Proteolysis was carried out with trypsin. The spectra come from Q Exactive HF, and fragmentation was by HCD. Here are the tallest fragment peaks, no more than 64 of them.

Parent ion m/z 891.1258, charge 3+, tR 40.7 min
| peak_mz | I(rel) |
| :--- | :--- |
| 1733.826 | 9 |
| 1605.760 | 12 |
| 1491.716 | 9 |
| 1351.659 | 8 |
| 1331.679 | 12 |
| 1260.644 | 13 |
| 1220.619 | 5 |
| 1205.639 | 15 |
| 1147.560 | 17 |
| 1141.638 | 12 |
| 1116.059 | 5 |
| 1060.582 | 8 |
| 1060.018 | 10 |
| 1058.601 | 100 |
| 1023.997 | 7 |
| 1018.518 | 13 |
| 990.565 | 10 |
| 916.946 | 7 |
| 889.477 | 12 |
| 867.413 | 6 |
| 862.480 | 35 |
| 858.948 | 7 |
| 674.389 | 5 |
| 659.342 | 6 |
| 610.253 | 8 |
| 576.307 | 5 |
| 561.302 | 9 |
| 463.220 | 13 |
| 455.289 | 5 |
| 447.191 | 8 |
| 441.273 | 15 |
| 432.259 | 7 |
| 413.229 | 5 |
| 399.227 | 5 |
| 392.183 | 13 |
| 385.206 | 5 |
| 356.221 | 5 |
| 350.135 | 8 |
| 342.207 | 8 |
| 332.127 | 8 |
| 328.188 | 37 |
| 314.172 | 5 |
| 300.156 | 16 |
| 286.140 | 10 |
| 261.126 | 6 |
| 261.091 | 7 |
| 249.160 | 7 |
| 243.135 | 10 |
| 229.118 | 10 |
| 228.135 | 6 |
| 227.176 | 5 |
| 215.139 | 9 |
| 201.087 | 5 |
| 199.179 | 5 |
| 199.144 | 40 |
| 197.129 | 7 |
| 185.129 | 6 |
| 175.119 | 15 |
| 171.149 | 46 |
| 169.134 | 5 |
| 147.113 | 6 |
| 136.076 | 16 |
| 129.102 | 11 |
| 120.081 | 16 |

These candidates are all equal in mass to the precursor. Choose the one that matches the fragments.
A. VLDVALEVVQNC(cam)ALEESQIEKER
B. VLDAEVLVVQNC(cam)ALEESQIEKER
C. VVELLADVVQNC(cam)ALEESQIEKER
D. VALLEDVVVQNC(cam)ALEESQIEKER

It's C: VVELLADVVQNC(cam)ALEESQIEKER. Series b and y, matched ions: 15 for A, 16 for B, 19 for C and 14 for D.

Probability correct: 0.99
Interpreted peaks: 175.119 -> y1; 432.259 -> y3; 561.302 -> y4; 674.389 -> y5; 889.477 -> y7; 1018.518 -> y8; 1147.560 -> y9; 1260.644 -> y10; 1331.679 -> y11; 1491.716 -> y12; 1605.760 -> y13; 1733.826 -> y14; 867.413 -> y14++; 916.946 -> y15++; 1023.997 -> y17++; 1116.059 -> y19++; 199.144 -> b2; 328.188 -> b3; 441.273 -> b4; 171.149 -> a2; 286.140 -> int. ADV; 300.156 -> int. LAD; 314.172 -> int. DVV; 356.221 -> int. ELL; 399.227 -> int. LADV; 455.289 -> int. VELL